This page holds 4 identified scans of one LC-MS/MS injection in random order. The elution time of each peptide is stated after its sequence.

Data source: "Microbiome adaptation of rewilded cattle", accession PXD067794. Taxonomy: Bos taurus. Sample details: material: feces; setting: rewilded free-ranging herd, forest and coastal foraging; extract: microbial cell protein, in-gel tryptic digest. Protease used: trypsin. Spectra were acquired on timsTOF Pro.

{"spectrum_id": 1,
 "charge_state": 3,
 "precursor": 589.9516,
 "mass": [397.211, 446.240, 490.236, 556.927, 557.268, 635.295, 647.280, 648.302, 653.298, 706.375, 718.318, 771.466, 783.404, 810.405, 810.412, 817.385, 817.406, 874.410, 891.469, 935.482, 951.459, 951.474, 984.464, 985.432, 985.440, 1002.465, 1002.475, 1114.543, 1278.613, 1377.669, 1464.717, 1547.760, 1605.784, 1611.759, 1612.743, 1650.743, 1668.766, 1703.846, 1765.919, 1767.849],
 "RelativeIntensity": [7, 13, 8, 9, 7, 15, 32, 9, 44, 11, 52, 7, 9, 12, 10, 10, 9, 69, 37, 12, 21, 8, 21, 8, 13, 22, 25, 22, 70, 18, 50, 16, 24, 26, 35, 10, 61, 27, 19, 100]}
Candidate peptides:
#1 VGM(+15.99)SVYIQGVASEHM(+15.99)K: 99%
Fragment annotation: 647.280 (y(5)), 718.318 (y(6)), 817.385 (y(7)), 874.410 (y(8)), 1002.465 (y(9)), 1278.613 (y(11)), 1377.669 (y(12)), 1464.717 (y(13)), 1611.759 (y(14)), 1668.766 (y(15)), 556.927 (y(15)(3+)), 490.236 (b(5)), 653.298 (b(6)), 951.459 (b(9)), 810.412 (y(8)-CH4SO), 984.464 (y(9)-H2O), 985.440 (y(9)-NH3), 1547.760 (y(14)-CH4SO), 1650.743 (y(15)-H2O), 1767.849 (p)
Retention time: 25.3 min

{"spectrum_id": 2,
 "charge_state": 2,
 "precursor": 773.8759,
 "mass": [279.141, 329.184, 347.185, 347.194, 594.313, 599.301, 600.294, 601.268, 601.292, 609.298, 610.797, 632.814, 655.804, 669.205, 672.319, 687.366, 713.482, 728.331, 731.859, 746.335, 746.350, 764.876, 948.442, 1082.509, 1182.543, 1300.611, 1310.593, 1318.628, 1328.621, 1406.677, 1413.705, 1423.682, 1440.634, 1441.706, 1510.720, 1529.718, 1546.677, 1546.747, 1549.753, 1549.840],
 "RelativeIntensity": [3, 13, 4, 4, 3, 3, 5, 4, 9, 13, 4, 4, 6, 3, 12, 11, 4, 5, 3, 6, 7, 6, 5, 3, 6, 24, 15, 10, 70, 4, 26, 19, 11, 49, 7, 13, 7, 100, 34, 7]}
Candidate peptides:
#1 EVEQLM(+15.99)NPDKQLS: 98%
Fragment annotation: 347.194 (y(3)), 687.366 (y(6)), 948.442 (y(8)), 1318.628 (y(11)), 599.301 (b(5)), 746.335 (b(6)), 1328.621 (b(11)), 1441.706 (b(12)), 329.184 (y(3)-H2O), 1300.611 (y(11)-H2O), 728.331 (b(6)-H2O), 1182.543 (b(10)-H2O), 1310.593 (b(11)-H2O), 655.804 (b(11)-H2O(2+)), 1423.682 (b(12)-H2O), 1413.705 (a(12)), 764.876 (p-H2O(2+)), 1546.747 (p)
Retention time: 26.9 min

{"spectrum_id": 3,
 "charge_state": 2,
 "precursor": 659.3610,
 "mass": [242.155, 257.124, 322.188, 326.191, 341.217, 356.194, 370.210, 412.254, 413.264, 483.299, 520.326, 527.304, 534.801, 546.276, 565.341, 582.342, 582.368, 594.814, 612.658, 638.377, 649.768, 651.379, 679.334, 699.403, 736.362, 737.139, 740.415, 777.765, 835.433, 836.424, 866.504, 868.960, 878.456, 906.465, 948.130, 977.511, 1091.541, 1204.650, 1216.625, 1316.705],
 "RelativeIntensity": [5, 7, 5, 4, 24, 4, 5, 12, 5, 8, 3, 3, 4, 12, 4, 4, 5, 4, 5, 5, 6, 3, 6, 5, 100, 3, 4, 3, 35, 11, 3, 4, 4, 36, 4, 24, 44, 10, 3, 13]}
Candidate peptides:
#1 ILNAAVGDEIFR: 99%
Fragment annotation: 322.188 (y(2)), 679.334 (y(5)), 736.362 (y(6)), 835.433 (y(7)), 906.465 (y(8)), 977.511 (y(9)), 1091.541 (y(10)), 546.276 (y(10)(2+)), 1204.650 (y(11)), 341.217 (b(3)), 412.254 (b(4)), 483.299 (b(5)), 582.368 (b(6)), 565.341 (b(6)-NH3), 257.124 (internal NAA), 356.194 (internal NAAV), 370.210 (internal LNAA)
Retention time: 52.3 min

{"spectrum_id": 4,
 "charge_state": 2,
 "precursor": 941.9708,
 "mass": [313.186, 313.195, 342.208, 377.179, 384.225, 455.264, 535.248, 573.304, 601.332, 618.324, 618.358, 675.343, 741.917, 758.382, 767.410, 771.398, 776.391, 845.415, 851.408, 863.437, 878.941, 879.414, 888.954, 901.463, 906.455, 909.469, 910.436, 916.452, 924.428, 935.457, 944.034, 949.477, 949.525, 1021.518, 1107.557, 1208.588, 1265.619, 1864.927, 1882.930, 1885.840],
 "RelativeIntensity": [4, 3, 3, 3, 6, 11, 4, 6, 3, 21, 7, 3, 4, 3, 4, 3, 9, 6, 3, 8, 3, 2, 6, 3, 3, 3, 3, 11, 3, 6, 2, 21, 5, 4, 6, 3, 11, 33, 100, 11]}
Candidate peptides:
#1 ALQAAYGTSAPSM(+15.99)TSAALR: 99%
Fragment annotation: 618.358 (y(6)), 949.477 (y(9)), 1107.557 (y(11)), 1208.588 (y(12)), 1265.619 (y(13)), 906.455 (y(18)(2+)), 313.186 (b(3)), 384.225 (b(4)), 455.264 (b(5)), 618.324 (b(6)), 675.343 (b(7)), 776.391 (b(8)), 863.437 (b(9)), 342.208 (y(3)-NH3), 601.332 (y(6)-NH3), 758.382 (b(8)-H2O), 845.415 (b(9)-H2O), 916.452 (b(10)-H2O), 1882.930 (p)
Retention time: 32.6 min